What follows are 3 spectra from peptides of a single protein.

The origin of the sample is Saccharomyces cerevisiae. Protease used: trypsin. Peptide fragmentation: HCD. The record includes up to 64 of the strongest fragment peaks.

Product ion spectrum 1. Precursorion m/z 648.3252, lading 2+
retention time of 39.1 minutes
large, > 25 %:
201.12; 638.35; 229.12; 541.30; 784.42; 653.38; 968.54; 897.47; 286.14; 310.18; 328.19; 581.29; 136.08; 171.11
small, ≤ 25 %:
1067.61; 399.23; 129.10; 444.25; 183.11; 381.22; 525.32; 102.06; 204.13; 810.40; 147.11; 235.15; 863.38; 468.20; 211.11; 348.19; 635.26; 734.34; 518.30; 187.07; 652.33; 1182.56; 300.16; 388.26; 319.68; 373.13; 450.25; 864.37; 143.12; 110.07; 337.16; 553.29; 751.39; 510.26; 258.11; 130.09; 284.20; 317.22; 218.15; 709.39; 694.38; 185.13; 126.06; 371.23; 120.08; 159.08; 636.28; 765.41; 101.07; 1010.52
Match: LGDLSYEGLSNK
How sure: 0.90
Other candidates: nothing close
Matched peaks:
147.11	y1+
348.19	y3+
518.30	y5+
810.40	y7+
1010.52	y9+
1182.56	y11+
171.11	b2+
286.14	b3+
399.23	b4+
129.10	y1-H2O+
130.09	y1-NH3+
444.25	y4-NH3+
381.22	b4-H2O+
143.12	a2+
102.06	E immonium
136.08	Y immonium

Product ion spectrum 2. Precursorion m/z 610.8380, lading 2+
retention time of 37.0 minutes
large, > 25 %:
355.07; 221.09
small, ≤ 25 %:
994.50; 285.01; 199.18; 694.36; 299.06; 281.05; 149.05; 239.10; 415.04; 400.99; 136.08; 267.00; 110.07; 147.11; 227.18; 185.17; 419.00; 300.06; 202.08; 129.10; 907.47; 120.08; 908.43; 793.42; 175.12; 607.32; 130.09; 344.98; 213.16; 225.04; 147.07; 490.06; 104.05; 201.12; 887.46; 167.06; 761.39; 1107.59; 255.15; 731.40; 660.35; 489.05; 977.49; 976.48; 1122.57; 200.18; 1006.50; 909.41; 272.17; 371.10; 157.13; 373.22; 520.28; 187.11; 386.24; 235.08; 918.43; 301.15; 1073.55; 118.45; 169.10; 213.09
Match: IISNVSSFTPR
How sure: 0.99
Other candidates: nothing close
Matched peaks:
175.12	y1+
272.17	y2+
373.22	y3+
520.28	y4+
607.32	y5+
694.36	y6+
793.42	y7+
907.47	y8+
994.50	y9+
1107.59	y10+
227.18	b2+
255.15	y2-NH3+
976.48	y9-H2O+
199.18	a2+
301.15	SNV internal
120.08	F immonium
200.18	a2+ isotope

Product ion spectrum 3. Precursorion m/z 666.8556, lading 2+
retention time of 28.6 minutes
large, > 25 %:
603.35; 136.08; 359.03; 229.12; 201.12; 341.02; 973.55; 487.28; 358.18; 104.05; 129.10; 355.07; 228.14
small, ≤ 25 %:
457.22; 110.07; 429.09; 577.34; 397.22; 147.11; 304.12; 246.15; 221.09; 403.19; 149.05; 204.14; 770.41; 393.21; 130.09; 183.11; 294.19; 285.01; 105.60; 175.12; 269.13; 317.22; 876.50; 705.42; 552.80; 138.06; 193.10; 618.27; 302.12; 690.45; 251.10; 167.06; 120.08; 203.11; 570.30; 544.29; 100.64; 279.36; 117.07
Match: DLMPGNKPYIGK
How sure: 0.99
Other candidates: nothing close
Matched peaks:
147.11	y1+
204.14	y2+
317.22	y3+
577.34	y5+
876.50	y8+
973.55	y9+
487.28	y9++
552.80	y10++
229.12	b2+
457.22	b4+
129.10	y1-H2O+
130.09	y1-NH3+
544.29	y10-NH3++
201.12	a2+
269.13	PGN internal
397.22	PGNK internal
104.05	M immonium
136.08	Y immonium

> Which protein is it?
Mitochondrial GTPase 1 (MTG1, Q03151).

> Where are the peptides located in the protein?
IISNVSSFTPR (11-21), DLMPGNKPYIGK (92-103), LGDLSYEGLSNK (347-358).

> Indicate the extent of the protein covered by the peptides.
10% (35 of 367 residues).